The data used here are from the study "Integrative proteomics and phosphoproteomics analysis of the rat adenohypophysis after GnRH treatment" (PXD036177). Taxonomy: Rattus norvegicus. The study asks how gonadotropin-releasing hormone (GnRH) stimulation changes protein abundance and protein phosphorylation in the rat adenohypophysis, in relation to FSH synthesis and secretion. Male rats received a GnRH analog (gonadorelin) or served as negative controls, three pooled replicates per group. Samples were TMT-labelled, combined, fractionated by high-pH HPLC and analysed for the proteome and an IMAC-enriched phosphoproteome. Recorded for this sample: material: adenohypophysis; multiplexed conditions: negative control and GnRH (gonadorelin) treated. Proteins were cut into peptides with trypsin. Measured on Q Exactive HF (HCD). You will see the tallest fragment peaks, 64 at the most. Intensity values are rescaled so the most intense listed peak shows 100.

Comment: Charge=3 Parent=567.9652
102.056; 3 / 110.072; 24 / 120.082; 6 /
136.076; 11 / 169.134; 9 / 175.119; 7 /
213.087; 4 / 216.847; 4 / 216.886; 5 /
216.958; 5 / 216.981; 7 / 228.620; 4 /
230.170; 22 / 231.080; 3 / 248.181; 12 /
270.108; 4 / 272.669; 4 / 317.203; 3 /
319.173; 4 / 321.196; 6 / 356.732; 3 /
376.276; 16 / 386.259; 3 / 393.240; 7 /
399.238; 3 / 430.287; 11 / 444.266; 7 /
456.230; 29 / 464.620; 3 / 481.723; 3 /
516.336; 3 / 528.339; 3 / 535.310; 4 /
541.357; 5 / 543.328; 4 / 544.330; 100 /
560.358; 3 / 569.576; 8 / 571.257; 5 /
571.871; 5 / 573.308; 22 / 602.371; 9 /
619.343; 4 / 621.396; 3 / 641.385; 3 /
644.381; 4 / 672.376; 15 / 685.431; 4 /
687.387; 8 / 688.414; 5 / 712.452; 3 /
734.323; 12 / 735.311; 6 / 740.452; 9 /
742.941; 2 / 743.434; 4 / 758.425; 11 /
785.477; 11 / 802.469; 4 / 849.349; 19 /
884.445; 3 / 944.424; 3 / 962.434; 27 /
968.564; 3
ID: [TMT6plex]-SLNPVLDYDHGSR
Assignment confidence: confident, 99%
Modified residues: a TMT 6/10/11-plex tag on the N-terminus; Formula: C71[13C]4H117N20[15N]O24; Calculated mass: 1700.8685 Da; Mass error: +3.1 ppm; Matched intensity: 54%; Cleavages seen: 11 of 12; Precursor neutral mass: 1700.874 Da; Peptide ends: one end was not made by the enzyme; Stretches of unproven order: G11-S12
Interpreted peaks: 544.330 is b3; 456.230 is y4; 962.434 is y8; 110.072 is Imm-H; 230.170 is intact tag; 849.349 is y7; 734.323 is y6; 136.076 is Imm-Y; 430.287 is b2; 740.452 is b5; 175.119 is y1; 571.257 is y5; 319.173 is y3; 228.620 is y4++; 516.336 is a3; 481.723 is y8++; 968.564 is b7; 317.203 is b1; 641.385 is b4; 712.452 is a5; 944.424 is y8-H2O